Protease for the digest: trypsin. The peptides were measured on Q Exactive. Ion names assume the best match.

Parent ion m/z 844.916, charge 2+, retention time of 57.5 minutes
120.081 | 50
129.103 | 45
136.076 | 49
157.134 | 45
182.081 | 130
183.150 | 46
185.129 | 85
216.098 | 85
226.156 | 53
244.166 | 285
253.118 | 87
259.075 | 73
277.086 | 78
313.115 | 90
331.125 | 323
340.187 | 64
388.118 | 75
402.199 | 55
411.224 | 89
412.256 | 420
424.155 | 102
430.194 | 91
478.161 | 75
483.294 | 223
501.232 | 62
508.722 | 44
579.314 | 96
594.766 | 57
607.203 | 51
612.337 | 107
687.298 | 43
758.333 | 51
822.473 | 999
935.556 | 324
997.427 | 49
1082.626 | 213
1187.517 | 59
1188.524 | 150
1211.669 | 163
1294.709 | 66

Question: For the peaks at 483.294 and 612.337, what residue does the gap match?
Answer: The two peaks differ by 129.043; this matches glutamate (E), residue mass 129.043.

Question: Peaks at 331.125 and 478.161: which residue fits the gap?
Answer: The gap equals 147.036 and corresponds to methionine (M) with oxidation, which has a residue mass of 147.035.

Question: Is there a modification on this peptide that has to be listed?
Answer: Yes, record oxidation on M4.

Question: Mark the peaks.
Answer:
| m/z | ion |
|---|---|
| 120.081 | imm(F) |
| 129.103 | y1-H2O |
| 216.098 | int(SQ) |
| 226.156 | y2-H2O |
| 244.166 | y2 |
| 259.075 | int(M[+15.9949]E-H2O) |
| 277.086 | int(M[+15.9949]E) |
| 313.115 | b3-H2O |
| 331.125 | b3 |
| 340.187 | int(PIE) |
| 411.224 | int(PIEA) |
| 412.256 | y4 |
| 424.155 | int(M[+15.9949]EF) |
| 478.161 | b4 |
| 483.294 | y5 |
| 579.314 | int(PIEAPA) |
| 607.203 | b5 |
| 612.337 | y6 |
| 822.473 | y8 |
| 935.556 | y9 |
| 1082.626 | y10 |
| 1188.524 | b10-H2O |
| 1211.669 | y11 |
| 1294.709 | y12-CH4SO |

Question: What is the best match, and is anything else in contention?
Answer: DSQM[+15.9949]EFLPIEAPAPK
Probability correct: 0.99

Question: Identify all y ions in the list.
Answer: y2, y4, y5, y6, y8, y9, y10 and y11.